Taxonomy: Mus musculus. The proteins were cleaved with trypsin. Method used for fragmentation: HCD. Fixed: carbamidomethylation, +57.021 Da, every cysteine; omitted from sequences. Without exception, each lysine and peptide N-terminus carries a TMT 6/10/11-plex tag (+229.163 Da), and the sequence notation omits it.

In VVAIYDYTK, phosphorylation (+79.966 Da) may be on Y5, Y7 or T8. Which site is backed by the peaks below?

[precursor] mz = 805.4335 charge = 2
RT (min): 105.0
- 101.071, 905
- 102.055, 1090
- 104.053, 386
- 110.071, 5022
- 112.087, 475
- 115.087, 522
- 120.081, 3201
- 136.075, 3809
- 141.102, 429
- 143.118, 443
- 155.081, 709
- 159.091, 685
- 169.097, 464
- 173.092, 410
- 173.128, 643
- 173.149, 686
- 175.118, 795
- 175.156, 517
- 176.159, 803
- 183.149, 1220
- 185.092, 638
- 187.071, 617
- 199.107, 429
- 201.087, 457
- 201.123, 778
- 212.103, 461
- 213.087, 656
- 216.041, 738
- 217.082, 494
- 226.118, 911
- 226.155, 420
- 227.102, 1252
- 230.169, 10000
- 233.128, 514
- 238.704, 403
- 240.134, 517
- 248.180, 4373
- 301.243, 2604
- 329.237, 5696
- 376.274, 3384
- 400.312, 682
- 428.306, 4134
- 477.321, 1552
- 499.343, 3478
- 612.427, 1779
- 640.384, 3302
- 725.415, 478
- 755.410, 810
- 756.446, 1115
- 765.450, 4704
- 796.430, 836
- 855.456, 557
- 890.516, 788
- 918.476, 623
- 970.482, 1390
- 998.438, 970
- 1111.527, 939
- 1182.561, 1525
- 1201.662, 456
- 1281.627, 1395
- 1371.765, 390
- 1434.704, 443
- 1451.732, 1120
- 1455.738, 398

Supporting ion data: y(3) at 640.384, y(4) at 755.410 and b(6) at 970.482. Fit: Y5, not Y7. Agreement with y(2) at 477.321, y(3) at 640.384 and b(6) at 970.482 is found for Y5 but not for T8. Y5 bears the modification, and the peptide is VVAIY[Phospho]DYTK.

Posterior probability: 99%
Explained peaks: 136.075 (Imm-Y), 216.041 (Imm-Y(ph)), 230.169 (intact tag), 301.243 (a(1)), 329.237 (b(1)), 376.274 (y(1)), 400.312 (a(2)), 428.306 (b(2)), 477.321 (y(2)), 499.343 (b(3)), 612.427 (b(4)), 640.384 (y(3)), 755.410 (y(4)), 756.446 (p-H3PO4++), 796.430 (p-H2O++), 855.456 (b(5)), 970.482 (b(6)), 998.438 (y(5)), 1111.527 (y(6)), 1182.561 (y(7)), 1281.627 (y(8))